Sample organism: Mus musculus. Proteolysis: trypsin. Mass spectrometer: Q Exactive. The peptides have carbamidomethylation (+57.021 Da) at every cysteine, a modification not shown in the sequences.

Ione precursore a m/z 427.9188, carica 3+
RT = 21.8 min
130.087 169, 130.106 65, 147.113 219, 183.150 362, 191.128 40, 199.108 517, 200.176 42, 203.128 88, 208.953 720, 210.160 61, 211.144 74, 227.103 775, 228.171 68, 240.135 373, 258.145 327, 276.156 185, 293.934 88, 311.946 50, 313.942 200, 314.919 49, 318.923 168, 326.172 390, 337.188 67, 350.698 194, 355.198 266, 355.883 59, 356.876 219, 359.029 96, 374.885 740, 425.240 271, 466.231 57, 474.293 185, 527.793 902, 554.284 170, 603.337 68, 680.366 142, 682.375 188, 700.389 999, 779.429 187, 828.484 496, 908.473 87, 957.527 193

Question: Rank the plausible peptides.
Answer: KVPEKPEVVEK, firm

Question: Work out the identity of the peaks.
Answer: 130.087 y1-NH3; 147.113 y1; 199.108 int(PE-CO); 200.176 a2; 210.160 b2-H2O; 211.144 b2-NH3; 227.103 int(PE); 228.171 b2; 258.145 y2-H2O; 276.156 y2; 326.172 int(VPE); 337.188 int(PEK-H2O); 350.698 y6++; 355.198 int(PEK); 425.240 int(PEVV); 474.293 y4; 527.793 y9++; 554.284 int(PEVVE); 603.337 y5; 680.366 int(PEKPEV); 682.375 y6-H2O; 700.389 y6; 828.484 y7; 957.527 y8

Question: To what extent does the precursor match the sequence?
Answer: A theoretical m/z of 427.9186 puts the error at +0.4 ppm.